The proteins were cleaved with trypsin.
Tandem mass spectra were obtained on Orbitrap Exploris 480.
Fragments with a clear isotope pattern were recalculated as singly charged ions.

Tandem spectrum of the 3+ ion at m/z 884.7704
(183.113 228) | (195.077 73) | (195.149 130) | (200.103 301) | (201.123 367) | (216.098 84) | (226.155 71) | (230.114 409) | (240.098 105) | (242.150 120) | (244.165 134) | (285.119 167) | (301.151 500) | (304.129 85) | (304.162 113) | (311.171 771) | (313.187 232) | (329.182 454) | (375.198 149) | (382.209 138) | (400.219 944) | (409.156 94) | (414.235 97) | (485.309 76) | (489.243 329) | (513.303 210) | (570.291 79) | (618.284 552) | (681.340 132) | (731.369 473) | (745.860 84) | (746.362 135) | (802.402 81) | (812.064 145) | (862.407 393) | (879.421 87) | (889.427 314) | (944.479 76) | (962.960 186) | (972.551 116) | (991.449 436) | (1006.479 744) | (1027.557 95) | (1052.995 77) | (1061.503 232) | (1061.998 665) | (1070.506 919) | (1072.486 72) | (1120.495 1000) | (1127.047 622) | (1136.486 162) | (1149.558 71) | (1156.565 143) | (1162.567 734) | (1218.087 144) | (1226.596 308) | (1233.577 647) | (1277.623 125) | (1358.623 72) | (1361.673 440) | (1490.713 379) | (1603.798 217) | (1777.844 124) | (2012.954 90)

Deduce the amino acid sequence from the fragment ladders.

The precursor appears at m/z 884.7704 with charge 3+; its neutral mass is 2651.289 Da.

Reading from the C-terminal end, the y series starts at water plus a proton (19.018):
y2 304.162: +285.144 = a gap that could be E + R, or V + W
y3 375.198: +71.036 = A
y4 489.243: +114.045 = N
y5 618.284: +129.041 = E
y6 731.369: +113.085 = L/I
y7 862.407: +131.038 = M
y8 991.449: +129.042 = E
y9 1120.495: +129.046 = E
y10 1233.577: +113.082 = L/I
y11 1361.673: +128.096 = K
y12 1490.713: +129.040 = E
y13 1603.798: +113.085 = L/I
y? 1777.844: +174.046 = perhaps S + S
Remainder from the last y ion to MH+: 874.45 = an unassigned stretch

With a proton (1.007) as the starting point, the b ladder from the N-terminus reads:
b2 201.123: +200.116 = a gap that could be L/I + S, or T + V
b3 329.182: +128.059 = Q
b4 400.219: +71.037 = A
b5 513.303: +113.084 = L/I

Between the cleavages of b 513.303 and y 1777.844, by the precursor mass: 362.16 = an unassigned stretch

Sequence with mass gaps: [gap 200.116]QAL[gap 362.16][gap 174.046]LEKLEEMLENA[gap 285.144]. L is written for L/I.

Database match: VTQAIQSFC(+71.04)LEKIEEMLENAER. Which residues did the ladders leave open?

200.116 Da is VT, whose residues add up to 200.116.
362.16 Da is QSF, whose residues add up to 362.159.
174.046 Da is C(+71.04), whose residues add up to 174.046.
285.144 Da is ER, whose residues add up to 285.144.
Total: 2651.293 Da calculated, 2651.289 Da from the precursor.

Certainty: fairly confident, 90%
Identified fragments:
183.113 → b2-H2O+
200.103 → int(QA)
201.123 → b2+
216.098 → int(QS)
230.114 → int(TQ)
242.150 → int(IQ)
301.151 → int(TQA)
304.162 → y2+
311.171 → b3-H2O+
313.187 → int(QAI)
329.182 → b3+
375.198 → y3+
382.209 → b4-H2O+
400.219 → b4+
409.156 → int(SFC(+71.04))
414.235 → int(TQAI)
485.309 → a5+
489.243 → y4+
513.303 → b5+
618.284 → y5+
681.340 → y11++
731.369 → y6+
745.860 → y12++
746.362 → y12++ isotope
802.402 → y13++
862.407 → y7+
889.427 → y14++
962.960 → y15++
991.449 → y8+
1006.479 → y16++
1061.503 → y17-H2O++
1061.998 → y17-NH3++
1070.506 → y17++
1120.495 → y9+
1127.047 → y18++
1162.567 → y19++
1218.087 → y20-NH3++
1226.596 → y20++
1233.577 → y10+
1361.673 → y11+
1490.713 → y12+
1603.798 → y13+
1777.844 → y14+